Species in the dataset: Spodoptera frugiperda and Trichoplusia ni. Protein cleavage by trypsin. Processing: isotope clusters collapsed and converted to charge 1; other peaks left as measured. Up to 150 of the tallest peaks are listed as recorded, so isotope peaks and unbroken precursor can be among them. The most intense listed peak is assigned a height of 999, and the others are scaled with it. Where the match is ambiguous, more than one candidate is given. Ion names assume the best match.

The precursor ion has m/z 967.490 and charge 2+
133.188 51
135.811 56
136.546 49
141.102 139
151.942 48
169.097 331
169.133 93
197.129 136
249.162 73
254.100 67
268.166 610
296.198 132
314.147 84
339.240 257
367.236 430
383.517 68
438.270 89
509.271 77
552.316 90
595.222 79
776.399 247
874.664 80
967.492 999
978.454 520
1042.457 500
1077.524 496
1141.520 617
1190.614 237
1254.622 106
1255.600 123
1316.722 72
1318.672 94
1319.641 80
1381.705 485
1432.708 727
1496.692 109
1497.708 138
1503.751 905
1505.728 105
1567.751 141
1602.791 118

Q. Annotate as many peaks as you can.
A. 141.102 [a2+], 169.097 [b2+], 268.166 [b3+], 296.198 [PVV internal], 314.147 [ANQ internal], 339.240 [a4+], 367.236 [b4+], 438.270 [b5+], 552.316 [b6+], 776.399 [y6-CH4SO+], 967.492 [prec++], 978.454 [y8-CH4SO+], 1042.457 [y8+], 1077.524 [y9-CH4SO+], 1141.520 [y9+], 1190.614 [y10-CH4SO+], 1254.622 [y10+], 1318.672 [y11-CH4SO+], 1432.708 [y12-CH4SO+], 1496.692 [y12+], 1497.708 [y12+ isotope], 1503.751 [y13-CH4SO+], 1567.751 [y13+]

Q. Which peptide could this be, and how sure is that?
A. {"APVVANQLVSDEELM[+15.9949]FR": "very strong"}

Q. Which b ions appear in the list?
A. b2, b3, b4, b5 and b6.

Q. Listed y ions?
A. y8, y9, y10, y12 and y13.

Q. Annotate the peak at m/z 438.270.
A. At m/z 438.270 the ion is b5+, which denotes the first 5 residues (APVVA), charge 1+.

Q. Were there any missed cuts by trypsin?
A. Zero.